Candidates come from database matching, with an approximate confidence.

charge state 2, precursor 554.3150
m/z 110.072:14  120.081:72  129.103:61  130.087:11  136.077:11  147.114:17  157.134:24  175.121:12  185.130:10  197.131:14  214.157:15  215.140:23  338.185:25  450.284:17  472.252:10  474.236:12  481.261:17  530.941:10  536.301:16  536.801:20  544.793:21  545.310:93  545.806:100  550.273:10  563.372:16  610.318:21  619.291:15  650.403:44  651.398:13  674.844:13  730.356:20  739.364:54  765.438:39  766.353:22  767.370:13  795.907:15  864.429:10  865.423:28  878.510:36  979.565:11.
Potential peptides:
1. QTLDSIFRK: almost certain, 99%
Modified residues: none | Molecular formula: C49H82N14O15 | Precursor error: +6.3 ppm | Intensity explained: 58% | Bonds covered: 7 of 8 | Measured neutral mass: 1106.615 Da | Stretches of unproven order: F7-R8
Labelled peaks: 120.081 is immonium F, 129.103 is y1-H2O, 130.087 is y1-NH3, 147.114 is y1, 197.131 is int. TL-H2O, 215.140 is int. TL, 450.284 is y3, 472.252 is b8-H2O^2+, 481.261 is b8^2+, 545.310 is precursor-H2O^2+, 545.806 is precursor-NH3^2+, 563.372 is y4, 650.403 is y5, 765.438 is y6, 878.510 is y7, 979.565 is y8

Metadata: Species sampled: Acididesulfobacillus acetoxydans. Experimental condition: strain: DSM 29876; material: cells; medium: anoxic basal medium with glycerol and yeast extract; time: mid-exponential phase; treatment: sulfate as electron acceptor (20 mM sulfate). The enzyme used for digestion was trypsin. The peptide ions were fragmented by HCD; the mass spectrometer was Orbitrap Exploris 480.